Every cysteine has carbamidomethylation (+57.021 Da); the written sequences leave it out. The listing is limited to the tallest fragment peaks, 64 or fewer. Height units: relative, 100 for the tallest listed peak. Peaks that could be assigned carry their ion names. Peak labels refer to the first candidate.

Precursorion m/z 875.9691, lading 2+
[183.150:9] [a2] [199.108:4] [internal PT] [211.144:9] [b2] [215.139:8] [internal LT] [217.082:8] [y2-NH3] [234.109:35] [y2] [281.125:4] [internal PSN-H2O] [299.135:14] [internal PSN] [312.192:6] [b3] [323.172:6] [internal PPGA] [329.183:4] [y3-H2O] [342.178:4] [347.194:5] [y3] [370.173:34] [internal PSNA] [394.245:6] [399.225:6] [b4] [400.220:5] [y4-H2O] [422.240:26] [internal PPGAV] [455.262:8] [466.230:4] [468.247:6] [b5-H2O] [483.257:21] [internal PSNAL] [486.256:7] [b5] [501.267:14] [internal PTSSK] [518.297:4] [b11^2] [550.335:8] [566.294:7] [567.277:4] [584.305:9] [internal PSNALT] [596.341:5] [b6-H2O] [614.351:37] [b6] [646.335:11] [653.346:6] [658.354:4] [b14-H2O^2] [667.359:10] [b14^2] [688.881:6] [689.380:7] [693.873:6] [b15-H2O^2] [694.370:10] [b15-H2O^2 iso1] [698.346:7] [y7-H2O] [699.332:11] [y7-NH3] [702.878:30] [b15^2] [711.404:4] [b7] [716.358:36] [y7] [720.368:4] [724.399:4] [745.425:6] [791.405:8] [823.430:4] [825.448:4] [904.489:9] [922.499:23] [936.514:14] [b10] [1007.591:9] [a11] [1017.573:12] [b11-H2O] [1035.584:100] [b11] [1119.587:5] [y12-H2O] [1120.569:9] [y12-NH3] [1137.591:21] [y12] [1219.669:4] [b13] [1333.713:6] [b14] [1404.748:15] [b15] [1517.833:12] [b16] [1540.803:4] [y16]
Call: LPTSSKPPGAVPSNALTN
Conf.: high, 99%
PTMs: none; Formula: C76H127N21O26; Calculated monoisotopic mass: 1749.9261 Da; Precursor error: -1.4 ppm; Matched intensity: 82%; From protein: Mitochondrial antiviral-signaling protein (MAVS, Q7Z434); Taxon: Homo sapiens; Measured neutral mass: 1749.924 Da; Peptide ends: one end was not made by the enzyme; Residues the ladder does not order: L1-P2, P8-A10, P12-S13, T17-N18

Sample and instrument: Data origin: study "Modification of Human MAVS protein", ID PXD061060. The specimen is from Homo sapiens. HEK293 cells transfected with MAVS plasmid 24 h; MAVS immunoprecipitated, SDS-PAGE band excised, DTT/iodoacetamide, trypsin in-gel digestion; C18 nanoLC 85-min gradient, Ultimate 3000 coupled to Orbitrap Exploris 480. Sample conditions: strain: HEK293; material: immunoprecipitated MAVS protein gel band; genotype: MAVS overexpression (plasmid transfection); time: 24 h after transfection; extract: MAVS immunoprecipitation, in-gel trypsin digest. Protein cleavage by trypsin. The instrument in this experiment was Orbitrap Exploris 480; ions were fragmented by HCD.